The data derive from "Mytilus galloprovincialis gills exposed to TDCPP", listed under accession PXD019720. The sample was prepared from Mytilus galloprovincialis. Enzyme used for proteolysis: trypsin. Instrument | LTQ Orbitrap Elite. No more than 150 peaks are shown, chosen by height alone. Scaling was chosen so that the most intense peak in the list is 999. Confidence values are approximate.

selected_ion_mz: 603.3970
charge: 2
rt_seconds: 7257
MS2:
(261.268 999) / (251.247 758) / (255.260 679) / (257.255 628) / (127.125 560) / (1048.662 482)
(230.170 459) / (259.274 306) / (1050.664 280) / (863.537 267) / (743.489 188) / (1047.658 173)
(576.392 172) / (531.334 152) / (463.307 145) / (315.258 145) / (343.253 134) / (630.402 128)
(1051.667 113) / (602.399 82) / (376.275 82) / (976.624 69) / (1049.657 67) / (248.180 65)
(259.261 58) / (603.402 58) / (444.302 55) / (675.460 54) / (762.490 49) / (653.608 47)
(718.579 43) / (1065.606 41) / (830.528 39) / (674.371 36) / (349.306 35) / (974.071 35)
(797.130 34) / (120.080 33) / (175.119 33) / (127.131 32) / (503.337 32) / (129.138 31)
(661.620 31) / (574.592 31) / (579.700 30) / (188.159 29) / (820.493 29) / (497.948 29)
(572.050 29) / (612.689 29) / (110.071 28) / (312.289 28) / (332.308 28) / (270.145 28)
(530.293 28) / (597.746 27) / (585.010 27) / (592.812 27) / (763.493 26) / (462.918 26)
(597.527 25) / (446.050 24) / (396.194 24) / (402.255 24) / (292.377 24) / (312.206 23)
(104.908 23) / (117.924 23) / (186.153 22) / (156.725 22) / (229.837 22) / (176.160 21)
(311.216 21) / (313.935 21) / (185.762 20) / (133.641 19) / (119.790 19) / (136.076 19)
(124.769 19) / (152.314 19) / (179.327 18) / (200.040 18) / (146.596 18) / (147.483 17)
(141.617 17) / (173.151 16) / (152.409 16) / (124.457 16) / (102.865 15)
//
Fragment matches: 127.125 [reporter], 127.131 [reporter], 129.138 [reporter], 230.170 [intact tag], 315.258 [a1], 343.253 [b1], 376.275 [y1], 444.302 [b2], 463.307 [y2], 503.337 [a3], 531.334 [b3], 576.392 [y3], 630.402 [b4], 675.460 [y4], 743.489 [b5], 762.490 [y5], 763.493 [y5 13C], 830.528 [b6], 863.537 [y6]
Top hit: (tmt)-LTSVLSK(tmt)
Confidence: weak
Next best: (tmt)-LTSVISK(tmt) [weak]
Neutral mass: 1204.779 Da